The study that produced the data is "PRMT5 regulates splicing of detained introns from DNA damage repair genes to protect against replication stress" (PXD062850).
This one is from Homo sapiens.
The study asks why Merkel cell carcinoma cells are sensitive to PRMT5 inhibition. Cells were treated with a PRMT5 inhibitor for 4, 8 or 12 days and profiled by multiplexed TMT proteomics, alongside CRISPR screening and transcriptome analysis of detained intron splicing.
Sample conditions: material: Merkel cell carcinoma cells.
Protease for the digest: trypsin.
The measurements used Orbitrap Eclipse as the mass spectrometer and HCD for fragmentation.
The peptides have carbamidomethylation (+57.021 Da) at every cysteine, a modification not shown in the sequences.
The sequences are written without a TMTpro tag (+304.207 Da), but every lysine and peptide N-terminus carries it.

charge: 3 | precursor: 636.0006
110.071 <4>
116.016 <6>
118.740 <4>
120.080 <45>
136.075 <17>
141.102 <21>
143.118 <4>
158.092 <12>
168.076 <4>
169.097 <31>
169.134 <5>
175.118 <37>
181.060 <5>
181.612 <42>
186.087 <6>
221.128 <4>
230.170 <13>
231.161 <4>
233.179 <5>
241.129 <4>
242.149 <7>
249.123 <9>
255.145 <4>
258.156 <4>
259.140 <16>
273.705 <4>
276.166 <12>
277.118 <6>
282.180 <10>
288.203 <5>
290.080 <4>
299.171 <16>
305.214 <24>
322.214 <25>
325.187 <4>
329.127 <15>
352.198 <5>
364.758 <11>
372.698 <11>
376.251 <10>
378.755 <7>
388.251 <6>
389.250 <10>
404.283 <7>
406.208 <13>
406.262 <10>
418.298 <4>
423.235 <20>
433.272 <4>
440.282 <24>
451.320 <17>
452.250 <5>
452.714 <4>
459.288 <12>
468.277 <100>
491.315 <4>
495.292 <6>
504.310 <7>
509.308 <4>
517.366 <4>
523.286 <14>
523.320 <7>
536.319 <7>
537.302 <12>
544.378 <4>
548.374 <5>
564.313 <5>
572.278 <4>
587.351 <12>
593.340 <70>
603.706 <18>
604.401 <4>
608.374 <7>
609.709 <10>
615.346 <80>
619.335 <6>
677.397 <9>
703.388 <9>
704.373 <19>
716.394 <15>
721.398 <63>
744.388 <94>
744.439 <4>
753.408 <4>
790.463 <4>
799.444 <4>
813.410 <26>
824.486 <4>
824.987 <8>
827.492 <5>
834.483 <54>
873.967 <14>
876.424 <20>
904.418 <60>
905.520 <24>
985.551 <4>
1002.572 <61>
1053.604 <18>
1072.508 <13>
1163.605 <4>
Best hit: YFECPALQGIFTR
Estimated confidence: 0.99
Modifications: only the fixed ones
Chemical formula: C82[13C]7H133N19[15N]2O23S
Theoretical neutral mass: 1904.9779 Da
Matched intensity: 69%
Cleavages seen: 12 of 12
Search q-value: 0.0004
Source protein: CAP-Gly domain-containing linker protein 2 (CLIP2, Q9UDT6)
Precursor neutral mass: 1904.980 Da
Order taken from the database: none
Labelled peaks: y1 +R at 175.118; y2 +T at 276.166; y3 +F at 423.235; y4 +I at 536.319; y5 +G at 593.340; y6 +Q at 721.398; y7 +L at 834.483; y8 +A at 905.520; y9 +P at 1002.572; b1 +Y at 468.277; b2 +F at 615.346; b3 +E at 744.388; b4 +C at 904.418; b6 +PA at 1072.508; y1-17 at 158.092; y2-18 at 258.156; y2-17 at 259.140; y3-17 at 406.208; y6-18 at 703.388; y6-17 at 704.373; y6-18^2 at 352.198; y9-17 at 985.551; a1 at 440.282; a2 at 587.351; a3 at 716.394; a4 at 876.424; PA-28 internal at 141.102; PA internal at 169.097; QG internal at 186.087; FT-28 internal at 221.128; LQ internal at 242.149; FT internal at 249.123; FE internal at 277.118; PAL internal at 282.180; EC internal at 290.080; LQG internal at 299.171; CPA internal at 329.127; Imm-F at 120.080; Imm-Y at 136.075; cleaved tag at 305.214